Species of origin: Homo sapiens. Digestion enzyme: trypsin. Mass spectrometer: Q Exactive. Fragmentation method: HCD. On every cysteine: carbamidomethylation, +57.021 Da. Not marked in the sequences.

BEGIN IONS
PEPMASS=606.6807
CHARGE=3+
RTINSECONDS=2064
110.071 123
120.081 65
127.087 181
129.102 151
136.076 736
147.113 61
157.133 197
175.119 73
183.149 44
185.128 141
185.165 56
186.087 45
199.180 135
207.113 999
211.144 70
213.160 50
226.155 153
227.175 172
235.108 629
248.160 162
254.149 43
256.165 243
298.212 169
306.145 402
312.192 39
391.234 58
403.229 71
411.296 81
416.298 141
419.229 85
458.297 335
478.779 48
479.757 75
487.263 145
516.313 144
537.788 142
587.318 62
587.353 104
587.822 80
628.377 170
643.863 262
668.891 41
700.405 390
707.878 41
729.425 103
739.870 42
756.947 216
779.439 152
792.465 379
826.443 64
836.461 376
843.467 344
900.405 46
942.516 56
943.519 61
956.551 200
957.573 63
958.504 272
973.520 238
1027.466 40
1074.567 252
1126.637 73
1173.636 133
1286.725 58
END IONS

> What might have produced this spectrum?
AYAILLVTHGPSHPITK
Confidence in the match: 0.99

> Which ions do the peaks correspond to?
147.11: y(1)+, 248.16: y(2)+, 458.30: y(4)+, 779.44: y(7)+, 836.46: y(8)+, 973.52: y(9)+, 487.26: y(9)++, 1074.57: y(10)+, 537.79: y(10)++, 1173.64: y(11)+, 587.32: y(11)++, 1286.73: y(12)+, 643.86: y(12)++, 700.41: y(13)++, 756.95: y(14)++, 792.47: y(15)++, 235.11: b(2)+, 306.15: b(3)+, 419.23: b(4)+, 129.10: y(1)-H2O+, 207.11: a(2)+, 391.23: a(4)+, 157.13: internal-AI-CO, 183.15: internal-PI-CO, 185.13: internal-AI, 185.17: internal-LV-CO, 199.18: internal-IL-CO, 211.14: internal-PI, 213.16: internal-LV, 227.18: internal-IL, 298.21: internal-AIL, 312.19: internal-PIT, 411.30: internal-AILL, 110.07: immonium H, 136.08: immonium Y, 587.82: y(11)++ M+1